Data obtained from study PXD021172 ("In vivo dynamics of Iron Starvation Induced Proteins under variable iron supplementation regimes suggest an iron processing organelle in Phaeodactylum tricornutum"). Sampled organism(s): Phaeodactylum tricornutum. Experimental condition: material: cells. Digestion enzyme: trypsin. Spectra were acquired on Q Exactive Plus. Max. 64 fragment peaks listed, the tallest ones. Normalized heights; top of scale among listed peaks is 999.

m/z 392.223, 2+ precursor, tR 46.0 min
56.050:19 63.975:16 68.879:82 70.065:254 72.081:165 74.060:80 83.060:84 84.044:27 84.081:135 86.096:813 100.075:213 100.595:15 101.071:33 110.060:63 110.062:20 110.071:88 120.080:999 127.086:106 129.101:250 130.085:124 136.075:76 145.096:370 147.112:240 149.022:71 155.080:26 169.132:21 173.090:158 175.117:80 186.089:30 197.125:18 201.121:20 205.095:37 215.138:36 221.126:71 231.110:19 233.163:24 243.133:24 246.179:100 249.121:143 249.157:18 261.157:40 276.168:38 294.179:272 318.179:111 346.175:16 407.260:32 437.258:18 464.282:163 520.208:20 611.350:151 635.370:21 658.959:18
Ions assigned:
mz,ion
74.060,immonium T
84.081,immonium K-NH3
86.096,immonium L/I
120.080,immonium F
129.101,y1-H2O+
130.085,y1-NH3+
145.096,a2+
147.112,y1+
155.080,b2-H2O+
173.090,b2+
205.095,FG internal
221.126,TF-CO internal
231.110,TF-H2O internal
233.163,LF-CO internal
249.121,TF internal
261.157,LF internal
276.168,y2-H2O+
294.179,y2+
318.179,FGL internal
407.260,y3+
464.282,y4+
611.350,y5+
Possible peptides:
#1 ATFGLFK (prob. 0.98)
Elemental formula: C39H58N8O9 | Calculated mass: 782.4327 Da | Explained intensity: 71% | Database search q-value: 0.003 | Protein's organism: Phaeodactylum tricornutum | Precursor neutral mass: 782.431 Da | Stretches of unproven order: A1-T2